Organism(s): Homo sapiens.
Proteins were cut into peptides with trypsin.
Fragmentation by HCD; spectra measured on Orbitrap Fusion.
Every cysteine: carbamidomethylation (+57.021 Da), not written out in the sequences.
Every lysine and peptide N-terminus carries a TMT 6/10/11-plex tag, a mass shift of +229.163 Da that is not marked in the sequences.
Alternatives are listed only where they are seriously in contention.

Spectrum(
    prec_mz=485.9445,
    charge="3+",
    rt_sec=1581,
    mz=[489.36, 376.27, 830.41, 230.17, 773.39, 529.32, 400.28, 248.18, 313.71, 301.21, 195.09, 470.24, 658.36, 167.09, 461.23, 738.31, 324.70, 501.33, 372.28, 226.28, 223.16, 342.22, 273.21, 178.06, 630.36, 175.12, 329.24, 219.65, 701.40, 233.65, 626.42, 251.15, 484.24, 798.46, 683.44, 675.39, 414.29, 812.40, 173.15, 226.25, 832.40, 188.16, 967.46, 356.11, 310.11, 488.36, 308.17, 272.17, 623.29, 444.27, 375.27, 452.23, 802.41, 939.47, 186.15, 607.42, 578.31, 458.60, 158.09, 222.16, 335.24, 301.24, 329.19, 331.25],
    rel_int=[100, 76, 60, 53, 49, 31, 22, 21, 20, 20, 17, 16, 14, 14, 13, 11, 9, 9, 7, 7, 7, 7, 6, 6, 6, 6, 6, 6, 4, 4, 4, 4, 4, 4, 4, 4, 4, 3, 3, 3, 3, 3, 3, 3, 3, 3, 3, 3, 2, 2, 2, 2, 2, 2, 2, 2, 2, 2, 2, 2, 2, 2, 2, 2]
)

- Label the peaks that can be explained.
  167.09	internal-GH-CO
195.09	internal-GH
223.16	internal-HL-CO
230.17	whole tag
251.15	internal-HL
273.21	a1
301.21	b1
308.17	internal-GHL
310.11	internal-DGH
313.71	y3²⁺
342.22	y4²⁺
372.28	a2
376.27	y1
400.28	b2
484.24	b7²⁺
489.36	y2
501.33	a3
529.32	b3
578.31	y8²⁺
626.42	y3
630.36	a4
658.36	b4
683.44	y4
773.39	b5
798.46	y5
802.41	a6
812.40	b6-H2O
830.41	b6
939.47	a7
967.46	b7

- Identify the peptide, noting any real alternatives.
  1. AVEEDGHLK [0.99]